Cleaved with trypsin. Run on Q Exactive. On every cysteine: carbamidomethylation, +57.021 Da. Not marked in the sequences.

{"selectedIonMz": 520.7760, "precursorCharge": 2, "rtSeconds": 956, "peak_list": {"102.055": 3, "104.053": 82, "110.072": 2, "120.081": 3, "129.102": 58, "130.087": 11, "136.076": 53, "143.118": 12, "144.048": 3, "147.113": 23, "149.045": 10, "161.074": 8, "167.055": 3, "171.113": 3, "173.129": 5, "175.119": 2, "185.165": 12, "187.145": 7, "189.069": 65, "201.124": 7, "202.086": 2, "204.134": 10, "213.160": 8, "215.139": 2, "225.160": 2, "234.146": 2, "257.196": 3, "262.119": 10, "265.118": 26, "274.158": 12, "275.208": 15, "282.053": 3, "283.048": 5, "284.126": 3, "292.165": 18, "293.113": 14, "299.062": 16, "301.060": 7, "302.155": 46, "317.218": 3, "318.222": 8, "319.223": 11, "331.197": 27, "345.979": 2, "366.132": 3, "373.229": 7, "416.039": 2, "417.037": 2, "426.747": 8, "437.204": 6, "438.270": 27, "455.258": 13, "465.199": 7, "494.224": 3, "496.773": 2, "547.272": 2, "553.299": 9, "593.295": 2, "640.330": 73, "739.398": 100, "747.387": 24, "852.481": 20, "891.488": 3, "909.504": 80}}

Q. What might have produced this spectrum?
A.
1. MGIVSDYKK | near certain

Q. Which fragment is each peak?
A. Imm-M = 104.053; y1-H2O = 129.102; y1-NH3 = 130.087; Imm-Y = 136.076; internal GI-CO = 143.118; y1 = 147.113; a2 = 161.074; internal GI = 171.113; internal IV-CO = 185.165; b2 = 189.069; internal IV = 213.160; y2-H2O = 257.196; a3 = 274.158; y2 = 275.208; internal YK = 292.165; b3 = 302.155; internal SDY = 366.132; y7++ = 426.747; y3 = 438.270; y8++ = 455.258; internal VSDY = 465.199; internal SDYK = 494.224; y4 = 553.299; y5 = 640.330; y6 = 739.398; y7 = 852.481; y8-H2O = 891.488; y8 = 909.504

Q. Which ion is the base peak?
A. For m/z 739.398, the assignment is y6: the last 6 residues (VSDYKK), charge 1+.

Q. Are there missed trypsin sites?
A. Cleavage did not occur after K8; the total is 1.

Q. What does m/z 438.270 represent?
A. m/z 438.270 corresponds to y3, i.e. the last 3 residues (YKK), charge 1+.